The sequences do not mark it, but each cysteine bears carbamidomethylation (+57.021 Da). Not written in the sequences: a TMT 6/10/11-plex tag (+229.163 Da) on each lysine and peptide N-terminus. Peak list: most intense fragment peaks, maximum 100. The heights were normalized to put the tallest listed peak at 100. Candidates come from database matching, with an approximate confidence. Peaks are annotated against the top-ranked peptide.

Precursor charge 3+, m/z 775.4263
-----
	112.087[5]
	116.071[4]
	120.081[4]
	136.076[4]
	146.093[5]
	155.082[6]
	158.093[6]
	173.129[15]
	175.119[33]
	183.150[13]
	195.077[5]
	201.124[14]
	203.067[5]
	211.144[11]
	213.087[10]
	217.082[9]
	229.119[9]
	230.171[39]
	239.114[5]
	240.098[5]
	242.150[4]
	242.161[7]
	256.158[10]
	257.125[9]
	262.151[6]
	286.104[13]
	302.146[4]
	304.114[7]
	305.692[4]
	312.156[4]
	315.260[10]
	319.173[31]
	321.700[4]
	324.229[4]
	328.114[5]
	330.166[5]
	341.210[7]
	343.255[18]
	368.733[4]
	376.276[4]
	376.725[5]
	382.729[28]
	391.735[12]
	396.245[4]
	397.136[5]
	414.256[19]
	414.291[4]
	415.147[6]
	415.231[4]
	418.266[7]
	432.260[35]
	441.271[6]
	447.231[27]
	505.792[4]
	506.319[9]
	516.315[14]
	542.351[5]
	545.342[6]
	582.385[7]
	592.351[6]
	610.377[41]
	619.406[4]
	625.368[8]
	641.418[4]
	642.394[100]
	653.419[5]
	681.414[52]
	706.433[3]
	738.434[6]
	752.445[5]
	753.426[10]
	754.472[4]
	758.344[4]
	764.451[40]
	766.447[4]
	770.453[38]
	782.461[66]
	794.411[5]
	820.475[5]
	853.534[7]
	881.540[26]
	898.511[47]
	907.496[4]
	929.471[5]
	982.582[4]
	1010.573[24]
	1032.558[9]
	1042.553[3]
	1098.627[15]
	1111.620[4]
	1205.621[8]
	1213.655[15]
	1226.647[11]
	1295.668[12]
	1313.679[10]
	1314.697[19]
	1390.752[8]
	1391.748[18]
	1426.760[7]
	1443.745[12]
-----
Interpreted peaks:
y1: 175.119
y2: 262.151
y3: 319.173
y4: 432.260
y5: 545.342
y6: 642.394
y6++: 321.700
y7: 770.453
y8: 898.511
y10: 1098.627
y11: 1213.655
y12: 1314.697
y13: 1443.745
y17++: 907.496
b2: 414.256
b4: 610.377
b5: 681.414
b6: 782.461
b8: 1010.573
b9: 1111.620
b10: 1226.647
b11: 1313.679
b12: 1426.760
y1-NH3: 158.093
y3-NH3: 302.146
y4-NH3: 415.231
y6-NH3: 625.368
y7-H2O: 752.445
y7-NH3: 753.426
y7-H2O++: 376.725
b2-H2O: 396.245
b6-H2O: 764.451
b11-H2O: 1295.668
a4: 582.385
a5: 653.419
a6: 754.472
a8: 982.582
int TV-CO: 173.129
int PI-CO: 183.150
int TV: 201.124
int DS: 203.067
int PI: 211.144
int TD: 217.082
int VE: 229.119
int LQ: 242.150
int QQ: 257.125
int TDS-H2O: 286.104
int TDS: 304.114
int TVE-H2O: 312.156
int PIL: 324.229
int TVE: 330.166
imm R-NH3: 112.087
tag ion: 230.171
Best match: PSPVATVETDSLQQPILGSR
Certainty: very high
Lower-ranked matches: -
Modified residues: only the fixed ones | Formula: C98[13C]4H171N26[15N]O34 | Precursor error: -0.7 ppm | Bond coverage: 18 of 19 | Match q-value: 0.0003 | Order not shown by the fragments: P1-S2

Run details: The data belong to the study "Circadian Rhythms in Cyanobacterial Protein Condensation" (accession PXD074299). organism=Synechococcus elongatus PCC 7942 = FACHB-805. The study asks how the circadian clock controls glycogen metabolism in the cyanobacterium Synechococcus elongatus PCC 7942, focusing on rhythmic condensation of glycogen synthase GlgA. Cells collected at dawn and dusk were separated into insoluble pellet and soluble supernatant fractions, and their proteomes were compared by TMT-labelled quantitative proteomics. Conditions of this sample: strain: PCC 7942; time: dawn; extract: insoluble pellet fraction. Enzyme: trypsin. Fragmentation: HCD; instrument: Orbitrap Fusion Lumos.